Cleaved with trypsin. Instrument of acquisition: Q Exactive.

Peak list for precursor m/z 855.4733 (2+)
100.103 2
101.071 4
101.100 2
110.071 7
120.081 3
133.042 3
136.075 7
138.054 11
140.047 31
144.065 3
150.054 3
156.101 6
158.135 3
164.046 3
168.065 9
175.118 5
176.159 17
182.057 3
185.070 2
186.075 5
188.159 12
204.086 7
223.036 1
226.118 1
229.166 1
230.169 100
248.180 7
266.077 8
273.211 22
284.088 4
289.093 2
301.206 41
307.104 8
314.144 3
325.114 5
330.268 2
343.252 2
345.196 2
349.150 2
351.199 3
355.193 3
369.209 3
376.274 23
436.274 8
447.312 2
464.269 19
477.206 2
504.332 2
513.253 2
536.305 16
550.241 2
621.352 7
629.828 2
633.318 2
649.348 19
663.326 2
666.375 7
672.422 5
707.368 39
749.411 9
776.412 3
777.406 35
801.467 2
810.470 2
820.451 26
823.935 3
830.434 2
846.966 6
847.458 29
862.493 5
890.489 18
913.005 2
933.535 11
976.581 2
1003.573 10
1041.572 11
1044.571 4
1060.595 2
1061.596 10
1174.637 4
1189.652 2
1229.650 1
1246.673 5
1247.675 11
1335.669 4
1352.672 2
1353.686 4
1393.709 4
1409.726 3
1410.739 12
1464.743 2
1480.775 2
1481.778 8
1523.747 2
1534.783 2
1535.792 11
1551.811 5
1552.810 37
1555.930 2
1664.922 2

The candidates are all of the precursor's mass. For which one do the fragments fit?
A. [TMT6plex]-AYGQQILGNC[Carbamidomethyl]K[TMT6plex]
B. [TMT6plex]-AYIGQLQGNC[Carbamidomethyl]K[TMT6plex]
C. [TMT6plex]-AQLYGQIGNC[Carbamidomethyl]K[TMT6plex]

Which one? A, [TMT6plex]-AYGQQILGNC[Carbamidomethyl]K[TMT6plex]. How many b and y ions does each candidate match? 17 for A, 10 for B and 10 for C.

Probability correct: 99%
Fragment annotation: Imm-Q (101.07) | Imm-C(cam) (133.04) | Imm-Y (136.08) | intact tag (230.17) | a1 (273.21) | b1 (301.21) | int GQQ (314.14) | int YGQ (349.15) | y1 (376.27) | a2 (436.27) | b2 (464.27) | int YGQQ (477.21) | y2 (536.31) | a4 (621.35) | y3-NH3 (633.32) | b4 (649.35) | y4 (707.37) | a5 (749.41) | b5 (777.41) | y5 (820.45) | a6 (862.49) | b6 (890.49) | y6 (933.54) | b7 (1003.57) | y7-NH3 (1044.57) | b8 (1060.60) | y7 (1061.60) | b9 (1174.64) | y8 (1189.65) | y9-NH3 (1229.65) | y9 (1246.67) | y10 (1409.73)